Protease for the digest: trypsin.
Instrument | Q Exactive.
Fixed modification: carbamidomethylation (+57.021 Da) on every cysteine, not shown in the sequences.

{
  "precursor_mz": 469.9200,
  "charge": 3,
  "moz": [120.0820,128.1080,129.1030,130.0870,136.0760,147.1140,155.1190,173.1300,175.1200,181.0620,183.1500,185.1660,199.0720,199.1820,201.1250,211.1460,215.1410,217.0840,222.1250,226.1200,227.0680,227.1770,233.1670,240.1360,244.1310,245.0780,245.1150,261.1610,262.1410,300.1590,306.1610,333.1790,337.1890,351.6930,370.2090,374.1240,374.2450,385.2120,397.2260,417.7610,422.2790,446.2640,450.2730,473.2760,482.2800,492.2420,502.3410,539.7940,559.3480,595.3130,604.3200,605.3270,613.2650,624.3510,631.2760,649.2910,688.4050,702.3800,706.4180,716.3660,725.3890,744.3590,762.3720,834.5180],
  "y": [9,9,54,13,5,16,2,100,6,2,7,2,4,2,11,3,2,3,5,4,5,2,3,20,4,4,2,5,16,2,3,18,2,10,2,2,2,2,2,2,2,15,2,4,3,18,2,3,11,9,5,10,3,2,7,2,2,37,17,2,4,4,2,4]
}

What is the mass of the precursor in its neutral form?
1406.738 Da. Working: subtract the proton mass 1.00728 from the m/z, then multiply by 3.

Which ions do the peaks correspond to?
a2 173.1300, y1-18 129.1030, y3 333.1790, y6 706.4180, y2 262.1410, y1 147.1140, y4 446.2640, y1-17 130.0870, y5 559.3480, b2 201.1250, Imm-F 120.0820, y10-18^2 595.3130, int ED-18 227.0680, y10^2 604.3200, int FL 261.1610, y8-18^2 473.2760, int ED 245.0780, y7 834.5180, y2-18 244.1310, int FL-28 233.1670, int ED-28 217.0840, y9^2 539.7940, y8^2 482.2800, y7^2 417.7610, int FLL 374.2450, int LAD 300.1590, y2-17 245.1150, int LL 227.1770, int EDE 374.1240, y6-18 688.4050, int KFLL 502.3410, int LL-28 199.1820

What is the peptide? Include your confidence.
SIEDEKFLLADK (very strong)

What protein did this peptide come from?
GrpE protein homolog (EMB1241, Q9XQC7), residues 140 to 151 (shared; other genes: 1).